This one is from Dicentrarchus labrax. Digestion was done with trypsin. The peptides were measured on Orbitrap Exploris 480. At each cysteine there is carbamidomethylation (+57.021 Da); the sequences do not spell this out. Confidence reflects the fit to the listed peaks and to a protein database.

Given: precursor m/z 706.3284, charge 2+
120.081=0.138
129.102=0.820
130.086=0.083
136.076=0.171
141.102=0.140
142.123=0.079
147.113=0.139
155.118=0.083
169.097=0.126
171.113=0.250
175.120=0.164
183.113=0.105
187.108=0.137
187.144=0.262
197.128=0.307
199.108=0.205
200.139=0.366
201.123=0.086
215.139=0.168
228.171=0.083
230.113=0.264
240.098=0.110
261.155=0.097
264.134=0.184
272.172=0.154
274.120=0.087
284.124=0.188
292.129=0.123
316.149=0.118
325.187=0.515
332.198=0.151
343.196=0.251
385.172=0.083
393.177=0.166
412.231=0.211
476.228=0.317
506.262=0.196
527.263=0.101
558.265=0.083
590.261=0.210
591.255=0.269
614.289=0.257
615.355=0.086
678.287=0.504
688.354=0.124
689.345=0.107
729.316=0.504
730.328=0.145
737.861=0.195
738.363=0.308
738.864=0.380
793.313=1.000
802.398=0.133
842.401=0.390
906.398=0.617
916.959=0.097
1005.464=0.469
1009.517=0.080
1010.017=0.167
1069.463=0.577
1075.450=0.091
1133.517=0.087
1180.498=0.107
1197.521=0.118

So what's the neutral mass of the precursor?
(m/z − 1.00728) × 2 = 1410.642 Da.

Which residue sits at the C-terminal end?
Residue: arginine (R).

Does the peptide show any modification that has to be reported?
Yes, the peptide is modified: deamidation on N8 and oxidation on M10.

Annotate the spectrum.
175.120 → y1
272.172 → y2
476.228 → y4
591.255 → y5
678.287 → y6
793.313 → y7
906.398 → y8
1069.463 → y9
1197.521 → y10
215.139 → b2
343.196 → b3
506.262 → b4
412.231 → y4-CH4SO
614.289 → y6-CH4SO
729.316 → y7-CH4SO
842.401 → y8-CH4SO
1005.464 → y9-CH4SO
1133.517 → y10-CH4SO
1180.498 → y10-NH3
590.261 → y10-H2O++
197.128 → b2-H2O
325.187 → b3-H2O
187.144 → a2
230.113 → int. TQ
264.134 → int. QY-CO
292.129 → int. QY
316.149 → int. IDS
393.177 → int. TQY
136.076 → Y immonium

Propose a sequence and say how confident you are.
LTQYIDSN[+0.9840]GM[+15.9949]PR, high, 98%

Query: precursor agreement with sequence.
Calculated m/z: 706.3297; error: -1.9 ppm.